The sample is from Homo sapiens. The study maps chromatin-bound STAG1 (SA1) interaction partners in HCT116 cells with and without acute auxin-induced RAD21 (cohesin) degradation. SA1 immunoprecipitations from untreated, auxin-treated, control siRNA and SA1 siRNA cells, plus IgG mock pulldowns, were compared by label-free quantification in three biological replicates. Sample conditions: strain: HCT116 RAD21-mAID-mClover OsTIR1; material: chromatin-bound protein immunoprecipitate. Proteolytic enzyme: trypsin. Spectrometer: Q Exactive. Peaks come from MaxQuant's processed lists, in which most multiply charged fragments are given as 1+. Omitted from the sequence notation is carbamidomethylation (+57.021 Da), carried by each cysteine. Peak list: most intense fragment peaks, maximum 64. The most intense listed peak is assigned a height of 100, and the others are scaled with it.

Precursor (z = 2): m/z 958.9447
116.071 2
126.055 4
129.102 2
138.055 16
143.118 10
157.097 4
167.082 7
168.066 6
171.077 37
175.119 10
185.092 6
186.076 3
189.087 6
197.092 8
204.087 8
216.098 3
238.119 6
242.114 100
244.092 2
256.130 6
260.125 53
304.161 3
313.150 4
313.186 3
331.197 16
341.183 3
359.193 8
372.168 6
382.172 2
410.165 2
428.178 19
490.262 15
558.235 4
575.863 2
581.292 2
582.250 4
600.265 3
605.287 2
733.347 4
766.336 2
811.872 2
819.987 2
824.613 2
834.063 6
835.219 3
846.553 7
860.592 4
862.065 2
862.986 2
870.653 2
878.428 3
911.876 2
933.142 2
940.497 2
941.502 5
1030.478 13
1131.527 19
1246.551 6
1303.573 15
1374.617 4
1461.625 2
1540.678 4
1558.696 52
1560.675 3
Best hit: STAVPSAGDTAPEQDSVER [0.99]
Mods: none
Calculated mass: 1915.8759 Da
Bonds covered: 13 of 18
What each peak is: y_1 (175.119), y_2 (304.161), y_4 (490.262), y_5 (605.287), y_6 (733.347), y_9 (1030.478), y_10 (1131.527), y_11 (1246.551), y_12 (1303.573), y_13 (1374.617), y_15 (1558.696), b_2 (189.087), b_3 (260.125), b_4 (359.193), y_15-H2O (1540.678), b_2-H2O (171.077), b_3-H2O (242.114), b_4-H2O (341.183), a_4 (331.197), int. PS-CO (157.097), int. PS-H2O (167.082), int. PS (185.092), int. SAG (216.098), int. PSA-H2O (238.119), int. QD (244.092), int. PSA (256.130), int. PSAG (313.150), int. PSAGD (428.178)